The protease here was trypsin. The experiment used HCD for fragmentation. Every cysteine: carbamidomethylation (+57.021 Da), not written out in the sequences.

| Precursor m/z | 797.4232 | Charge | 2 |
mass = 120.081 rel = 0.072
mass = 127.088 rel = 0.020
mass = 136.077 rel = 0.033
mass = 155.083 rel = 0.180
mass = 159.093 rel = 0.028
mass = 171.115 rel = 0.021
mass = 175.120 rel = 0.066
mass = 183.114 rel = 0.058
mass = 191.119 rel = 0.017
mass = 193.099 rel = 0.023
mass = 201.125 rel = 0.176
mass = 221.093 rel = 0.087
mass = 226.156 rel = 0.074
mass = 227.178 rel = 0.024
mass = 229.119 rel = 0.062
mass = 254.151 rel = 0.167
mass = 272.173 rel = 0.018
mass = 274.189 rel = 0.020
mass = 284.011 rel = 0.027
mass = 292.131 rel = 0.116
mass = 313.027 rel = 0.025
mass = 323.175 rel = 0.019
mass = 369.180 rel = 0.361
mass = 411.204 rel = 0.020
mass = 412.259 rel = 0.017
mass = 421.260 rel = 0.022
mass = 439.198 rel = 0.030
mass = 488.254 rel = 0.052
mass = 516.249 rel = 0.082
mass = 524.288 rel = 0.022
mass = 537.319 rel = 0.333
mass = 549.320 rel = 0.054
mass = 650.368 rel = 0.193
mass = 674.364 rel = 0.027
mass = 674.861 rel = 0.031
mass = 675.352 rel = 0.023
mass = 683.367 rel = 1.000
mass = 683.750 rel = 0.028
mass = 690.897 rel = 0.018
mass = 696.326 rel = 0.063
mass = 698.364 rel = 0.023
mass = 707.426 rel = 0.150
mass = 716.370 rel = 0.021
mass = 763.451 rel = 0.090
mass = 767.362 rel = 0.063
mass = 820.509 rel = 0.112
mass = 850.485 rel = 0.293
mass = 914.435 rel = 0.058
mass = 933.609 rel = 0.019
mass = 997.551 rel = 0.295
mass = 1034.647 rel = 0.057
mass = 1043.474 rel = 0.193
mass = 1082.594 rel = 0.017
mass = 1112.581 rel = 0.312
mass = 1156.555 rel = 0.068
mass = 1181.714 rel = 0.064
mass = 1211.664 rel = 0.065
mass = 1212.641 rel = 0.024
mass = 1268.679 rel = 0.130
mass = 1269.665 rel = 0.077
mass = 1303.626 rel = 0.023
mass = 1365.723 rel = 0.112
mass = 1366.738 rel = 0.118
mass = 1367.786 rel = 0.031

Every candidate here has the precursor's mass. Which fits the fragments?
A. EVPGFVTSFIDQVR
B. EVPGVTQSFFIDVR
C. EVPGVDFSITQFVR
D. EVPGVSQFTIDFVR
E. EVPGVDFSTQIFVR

EVPGVDFSITQFVR, option C. Compare the matched b and y ions: 7 for A, 8 for B, 14 for C, 9 for D and 12 for E.

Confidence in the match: secure
Ion assignments: 175.120 = y1, 274.189 = y2, 421.260 = y3, 549.320 = y4, 650.368 = y5, 763.451 = y6, 850.485 = y7, 997.551 = y8, 1112.581 = y9, 1211.664 = y10, 1268.679 = y11, 1365.723 = y12, 683.367 = y12++, 229.119 = b2, 674.364 = y12-H2O++, 674.861 = y12-NH3++, 1156.555 = b11-NH3, 1303.626 = b12-NH3, 201.125 = a2, 127.088 = int PG-CO, 155.083 = int PG, 254.151 = int VPG, 369.180 = int PGVD, 516.249 = int PGVDF, 120.081 = Imm-F, 1366.738 = y12 13C